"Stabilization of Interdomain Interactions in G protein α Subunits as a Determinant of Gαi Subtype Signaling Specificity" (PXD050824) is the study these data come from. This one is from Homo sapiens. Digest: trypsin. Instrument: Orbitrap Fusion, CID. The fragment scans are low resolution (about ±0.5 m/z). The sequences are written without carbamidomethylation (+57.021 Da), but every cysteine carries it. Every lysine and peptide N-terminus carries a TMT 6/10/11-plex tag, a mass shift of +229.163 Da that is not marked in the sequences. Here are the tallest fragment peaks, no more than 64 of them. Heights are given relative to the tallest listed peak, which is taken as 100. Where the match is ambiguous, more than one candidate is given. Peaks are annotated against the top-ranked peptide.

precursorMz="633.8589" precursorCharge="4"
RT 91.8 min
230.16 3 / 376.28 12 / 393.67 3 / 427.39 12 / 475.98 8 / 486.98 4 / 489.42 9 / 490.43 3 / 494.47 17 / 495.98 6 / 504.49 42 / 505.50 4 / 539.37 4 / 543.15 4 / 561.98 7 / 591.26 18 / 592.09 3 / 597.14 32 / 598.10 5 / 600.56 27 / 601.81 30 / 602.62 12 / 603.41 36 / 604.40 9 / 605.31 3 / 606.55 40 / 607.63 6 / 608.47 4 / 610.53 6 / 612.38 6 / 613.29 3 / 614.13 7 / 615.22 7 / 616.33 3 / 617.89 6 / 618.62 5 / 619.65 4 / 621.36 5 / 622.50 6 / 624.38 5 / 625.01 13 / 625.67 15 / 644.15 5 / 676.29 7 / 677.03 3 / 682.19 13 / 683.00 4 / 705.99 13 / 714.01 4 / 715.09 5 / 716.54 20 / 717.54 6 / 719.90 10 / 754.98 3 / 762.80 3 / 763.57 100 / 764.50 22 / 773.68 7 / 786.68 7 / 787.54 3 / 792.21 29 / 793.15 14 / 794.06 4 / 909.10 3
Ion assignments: 376.28 [y1]; 489.42 [y2]; 603.41 [y3]; 716.54 [y4]; 427.39 [y5 2+]; 504.49 [y7 2+]; 561.98 [y8 2+]; 773.68 [y11 2+]; 786.68 [b3]; 494.47 [b5 2+]; 705.99 [b8 2+]; 763.57 [b9 2+]; 792.21 [b10 2+]; 909.10 [b12 2+]; 606.55 [b12 3+]; 682.19 [b14 3+]; 719.90 [b15 3+]; 490.43 [y2 M+1]; 604.40 [y3 M+1]; 717.54 [y4 M+1]; 787.54 [b3 M+1]
Putative IDs:
- KAQSNPYYN(deam)GPHLNLK, 98%
Modified residues: deamidation on N9
Formula: C107[13C]12H185N26[15N]3O31
Monoisotopic mass: 2531.4105 Da
Precursor error: -1.6 ppm
Intensity explained: 54%
Bond coverage: 10 of 15
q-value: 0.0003
Taxon: Homo sapiens
Residues the ladder does not order: K1-Q3, S4-N5, P6-Y8